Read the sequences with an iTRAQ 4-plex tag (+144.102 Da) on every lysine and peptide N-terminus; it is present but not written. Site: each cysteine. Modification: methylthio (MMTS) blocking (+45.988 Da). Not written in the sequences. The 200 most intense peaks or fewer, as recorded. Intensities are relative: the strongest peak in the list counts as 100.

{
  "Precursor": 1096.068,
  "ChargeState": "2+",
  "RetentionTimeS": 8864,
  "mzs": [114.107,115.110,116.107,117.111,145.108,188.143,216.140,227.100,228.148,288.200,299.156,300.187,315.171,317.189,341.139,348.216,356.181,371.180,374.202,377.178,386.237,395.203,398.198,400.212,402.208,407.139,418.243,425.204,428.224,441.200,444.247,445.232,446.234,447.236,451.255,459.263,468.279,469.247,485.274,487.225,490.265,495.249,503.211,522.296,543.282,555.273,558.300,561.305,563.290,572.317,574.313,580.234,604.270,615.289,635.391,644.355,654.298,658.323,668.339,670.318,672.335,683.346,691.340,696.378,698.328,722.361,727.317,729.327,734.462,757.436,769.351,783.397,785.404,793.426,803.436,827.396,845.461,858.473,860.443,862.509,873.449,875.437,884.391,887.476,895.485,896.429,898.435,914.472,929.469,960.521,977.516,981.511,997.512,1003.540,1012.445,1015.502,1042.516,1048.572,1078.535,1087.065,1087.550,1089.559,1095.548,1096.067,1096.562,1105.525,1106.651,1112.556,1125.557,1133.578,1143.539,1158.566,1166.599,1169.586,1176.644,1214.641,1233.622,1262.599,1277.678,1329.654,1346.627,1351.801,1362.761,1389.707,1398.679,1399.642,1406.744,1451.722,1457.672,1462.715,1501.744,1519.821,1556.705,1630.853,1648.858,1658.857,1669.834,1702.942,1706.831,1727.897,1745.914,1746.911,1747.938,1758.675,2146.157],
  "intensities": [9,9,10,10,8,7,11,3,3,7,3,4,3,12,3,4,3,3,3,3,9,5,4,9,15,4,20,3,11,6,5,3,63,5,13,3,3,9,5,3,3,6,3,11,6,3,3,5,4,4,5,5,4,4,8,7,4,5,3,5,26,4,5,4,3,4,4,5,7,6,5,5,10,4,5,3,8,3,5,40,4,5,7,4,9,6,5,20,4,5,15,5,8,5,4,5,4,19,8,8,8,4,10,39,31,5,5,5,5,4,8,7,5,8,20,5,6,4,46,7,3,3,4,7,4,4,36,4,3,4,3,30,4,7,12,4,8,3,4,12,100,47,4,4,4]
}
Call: ATEPELETQADQVLAYLR
Confidence: secure, 99%
Modified residues: only the fixed ones
Elemental formula: C93[13C]3H155N24[15N]O33
Theoretical neutral mass: 2190.1290 Da
Explained intensity: 61%
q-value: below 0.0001
Protein match: DUF484 family protein (DN052_10040, A0A2W1K2J4)
Organism: Acidithiobacillus ferrooxidans
Labelled peaks: tag reporter = 114.107, tag reporter = 115.110, tag reporter = 116.107, tag reporter = 117.111, whole tag = 145.108, int(EP) = 227.100, y2 = 288.200, b2 = 317.189, a3 = 418.243, b3-H2O = 428.224, b3 = 446.234, b3 isotope = 447.236, y4 = 522.296, b4 = 543.282, y5 = 635.391, b5 = 672.335, y6 = 734.462, b6 = 785.404, y7 = 862.509, y15^2+ = 873.449, b7-H2O = 896.429, b7 = 914.472, y16-NH3^2+ = 929.469, y8-NH3 = 960.521, b8-H2O = 997.512, b8 = 1015.502, y9 = 1048.572, precursor-H2O^2+ = 1087.065, precursor-NH3^2+ = 1087.550, precursor^2+ = 1096.067, precursor^2+ isotope = 1096.562, b9-H2O = 1125.557, b9 = 1143.539, y10 = 1176.644, y11 = 1277.678, b11 = 1329.654, y12-NH3 = 1389.707, y12 = 1406.744, b12 = 1457.672, y13 = 1519.821, y14-H2O = 1630.853, y14 = 1648.858, b14 = 1669.834, y15-H2O = 1727.897, y15 = 1745.914, y15 isotope = 1746.911

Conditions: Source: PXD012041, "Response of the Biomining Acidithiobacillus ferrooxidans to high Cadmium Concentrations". Biological source: Acidithiobacillus ferrooxidans ATCC 53993. The proteins had been digested by trypsin. The instrument was TripleTOF 5600.